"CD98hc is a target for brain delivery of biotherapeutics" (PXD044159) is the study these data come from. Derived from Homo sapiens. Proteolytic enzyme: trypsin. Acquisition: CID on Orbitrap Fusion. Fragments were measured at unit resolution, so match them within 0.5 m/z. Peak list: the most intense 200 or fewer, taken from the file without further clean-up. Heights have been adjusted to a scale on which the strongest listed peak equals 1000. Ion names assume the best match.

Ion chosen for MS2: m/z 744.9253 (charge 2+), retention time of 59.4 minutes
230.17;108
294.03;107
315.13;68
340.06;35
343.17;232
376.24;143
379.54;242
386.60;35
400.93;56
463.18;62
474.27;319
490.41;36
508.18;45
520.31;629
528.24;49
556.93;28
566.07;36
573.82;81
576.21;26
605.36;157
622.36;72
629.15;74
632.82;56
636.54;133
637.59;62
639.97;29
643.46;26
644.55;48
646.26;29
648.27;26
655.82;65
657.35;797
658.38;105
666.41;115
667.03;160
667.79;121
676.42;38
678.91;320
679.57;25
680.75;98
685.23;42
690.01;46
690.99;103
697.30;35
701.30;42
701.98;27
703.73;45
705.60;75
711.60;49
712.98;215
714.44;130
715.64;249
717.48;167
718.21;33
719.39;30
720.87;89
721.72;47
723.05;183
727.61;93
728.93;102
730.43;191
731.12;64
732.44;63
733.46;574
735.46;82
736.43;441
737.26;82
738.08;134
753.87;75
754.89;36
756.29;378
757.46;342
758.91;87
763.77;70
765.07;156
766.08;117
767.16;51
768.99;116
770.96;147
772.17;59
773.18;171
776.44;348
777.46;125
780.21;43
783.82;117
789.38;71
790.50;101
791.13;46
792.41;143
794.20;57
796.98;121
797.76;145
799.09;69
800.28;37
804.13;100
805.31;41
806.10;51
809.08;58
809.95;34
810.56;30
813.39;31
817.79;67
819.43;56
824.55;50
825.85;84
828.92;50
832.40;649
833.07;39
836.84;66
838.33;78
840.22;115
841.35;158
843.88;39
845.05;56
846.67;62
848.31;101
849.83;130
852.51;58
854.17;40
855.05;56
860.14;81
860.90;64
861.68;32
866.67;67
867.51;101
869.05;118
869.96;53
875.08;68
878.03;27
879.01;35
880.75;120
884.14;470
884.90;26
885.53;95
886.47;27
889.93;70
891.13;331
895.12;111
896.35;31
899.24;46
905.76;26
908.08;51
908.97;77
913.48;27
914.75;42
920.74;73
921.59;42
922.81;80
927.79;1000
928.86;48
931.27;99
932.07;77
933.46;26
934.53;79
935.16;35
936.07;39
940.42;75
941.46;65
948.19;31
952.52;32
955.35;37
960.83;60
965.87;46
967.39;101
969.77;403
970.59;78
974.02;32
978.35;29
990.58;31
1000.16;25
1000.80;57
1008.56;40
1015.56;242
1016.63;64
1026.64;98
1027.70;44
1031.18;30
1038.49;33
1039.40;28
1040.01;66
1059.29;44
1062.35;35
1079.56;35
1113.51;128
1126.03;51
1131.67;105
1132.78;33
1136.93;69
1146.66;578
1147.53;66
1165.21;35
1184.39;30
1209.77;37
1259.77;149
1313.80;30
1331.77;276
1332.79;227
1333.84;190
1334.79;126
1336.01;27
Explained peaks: 343.17 (b1+) | 376.24 (y1+) | 474.27 (b2+) | 520.31 (y3+) | 573.82 (y8++) | 605.36 (b3+) | 657.35 (y4+) | 658.38 (y4+ M+1) | 733.46 (b4+) | 756.29 (y5+) | 832.40 (b5+) | 867.51 (y6-NH3+) | 952.52 (b6-NH3+) | 1008.56 (b7-H2O+) | 1015.56 (y7+) | 1016.63 (y7+ M+1) | 1026.64 (b7+) | 1027.70 (b7+ M+1) | 1113.51 (b8+) | 1146.66 (y8+) | 1147.53 (y8+ M+1)
Match: (+229.16)-IMMQVHGSK(+229.16) 99%
Elemental formula: C59[13C]8H115N15[15N]2O16S2
Error: +0.2 ppm
Intensity explained: 25%
Bond coverage: 8 of 8
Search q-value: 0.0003
Protein: Mitochondrial adenyl nucleotide antiporter SLC25A24 (SLC25A24, Q6NUK1)
Protein positions: 220-228
Order not shown by the fragments: none